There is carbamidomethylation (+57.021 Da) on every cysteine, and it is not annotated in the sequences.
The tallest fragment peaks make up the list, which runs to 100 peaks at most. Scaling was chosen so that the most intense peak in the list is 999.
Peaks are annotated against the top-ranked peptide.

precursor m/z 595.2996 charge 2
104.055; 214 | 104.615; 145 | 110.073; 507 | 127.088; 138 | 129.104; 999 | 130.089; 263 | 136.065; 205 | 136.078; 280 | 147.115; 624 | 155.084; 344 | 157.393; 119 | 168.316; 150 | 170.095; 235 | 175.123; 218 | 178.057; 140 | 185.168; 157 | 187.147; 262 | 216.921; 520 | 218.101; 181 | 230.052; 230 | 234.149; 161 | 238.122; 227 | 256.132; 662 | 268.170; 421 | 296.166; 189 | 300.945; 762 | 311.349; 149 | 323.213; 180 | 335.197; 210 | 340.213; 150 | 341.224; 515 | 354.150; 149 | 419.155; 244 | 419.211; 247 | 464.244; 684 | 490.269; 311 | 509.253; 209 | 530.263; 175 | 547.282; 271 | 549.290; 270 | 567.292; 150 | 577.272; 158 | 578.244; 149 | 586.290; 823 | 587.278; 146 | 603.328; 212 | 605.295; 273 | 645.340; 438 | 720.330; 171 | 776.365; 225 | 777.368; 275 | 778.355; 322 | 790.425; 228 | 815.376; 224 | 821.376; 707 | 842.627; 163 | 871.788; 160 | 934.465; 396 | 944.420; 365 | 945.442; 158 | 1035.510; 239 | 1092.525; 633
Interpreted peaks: y1 at 147.115 | y5 at 490.269 | y6 at 605.295 | y7 at 720.330 | y8 at 821.376 | y9 at 934.465 | y10 at 1035.510 | y11 at 1092.525 | b2 at 155.084 | b3 at 256.132 | y1-H2O at 129.104 | y1-NH3 at 130.089 | y6-H2O at 587.278 | y10-H2O²⁺ at 509.253 | b3-H2O at 238.122 | b6-H2O at 567.292 | a2 at 127.088 | precursor-H2O²⁺ at 586.290
Assignment: PGTLTDDGATNK
Estimated confidence: 99%
Precursor mass error: +18.8 ppm
Intensity explained: 39%
Bond coverage: 8 of 11
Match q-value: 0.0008
Protein's organism: Brochothrix thermosphacta

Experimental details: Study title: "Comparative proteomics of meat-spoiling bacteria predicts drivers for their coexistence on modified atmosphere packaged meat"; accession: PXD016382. Sample conditions: material: bacterial cells; medium: meat simulation medium; time: exponential growth phase. Proteins were subjected to digestion with trypsin. Measured on Q Exactive HF-X (HCD).